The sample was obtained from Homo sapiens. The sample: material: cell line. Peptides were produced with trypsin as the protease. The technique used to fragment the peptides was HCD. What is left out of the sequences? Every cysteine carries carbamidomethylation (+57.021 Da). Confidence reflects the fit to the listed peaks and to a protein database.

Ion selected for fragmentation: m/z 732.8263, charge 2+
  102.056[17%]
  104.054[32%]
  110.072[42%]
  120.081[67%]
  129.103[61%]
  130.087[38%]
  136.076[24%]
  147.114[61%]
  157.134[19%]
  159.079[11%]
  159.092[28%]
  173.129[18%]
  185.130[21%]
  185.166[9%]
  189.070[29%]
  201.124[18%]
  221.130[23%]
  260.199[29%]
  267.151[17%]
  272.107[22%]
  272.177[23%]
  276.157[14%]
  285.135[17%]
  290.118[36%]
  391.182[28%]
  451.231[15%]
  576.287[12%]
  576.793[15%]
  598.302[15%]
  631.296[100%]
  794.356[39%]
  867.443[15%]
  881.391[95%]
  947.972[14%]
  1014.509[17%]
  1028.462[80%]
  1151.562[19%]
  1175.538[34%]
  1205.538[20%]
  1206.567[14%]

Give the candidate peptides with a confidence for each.
MGTFFSYPEEEK - 0.99

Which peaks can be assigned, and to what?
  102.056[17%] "immonium E"
  104.054[32%] "immonium M"
  110.072[42%] "?"
  120.081[67%] "immonium F"
  129.103[61%] "y1-H2O"
  130.087[38%] "y1-NH3"
  136.076[24%] "immonium Y"
  147.114[61%] "y1"
  157.134[19%] "?"
  159.079[11%] "internal GT"
  159.092[28%] "?"
  173.129[18%] "?"
  185.130[21%] "?"
  185.166[9%] "?"
  189.070[29%] "b2"
  201.124[18%] "?"
  221.130[23%] "?"
  260.199[29%] "?"
  267.151[17%] "?"
  272.107[22%] "b3-H2O"
  272.177[23%] "?"
  276.157[14%] "y2"
  285.135[17%] "?"
  290.118[36%] "b3"
  391.182[28%] "?"
  451.231[15%] "?"
  576.287[12%] "?"
  576.793[15%] "?"
  598.302[15%] "?"
  631.296[100%] "y5"
  794.356[39%] "y6"
  867.443[15%] "?"
  881.391[95%] "y7"
  947.972[14%] "?"
  1014.509[17%] "?"
  1028.462[80%] "y8"
  1151.562[19%] "?"
  1175.538[34%] "y9"
  1205.538[20%] "?"
  1206.567[14%] "?"

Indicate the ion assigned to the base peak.
Ion: y5. m/z: 631.296. Corresponds to the last 5 residues (PEEEK), charge 1+.

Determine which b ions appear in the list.
b2 and b3.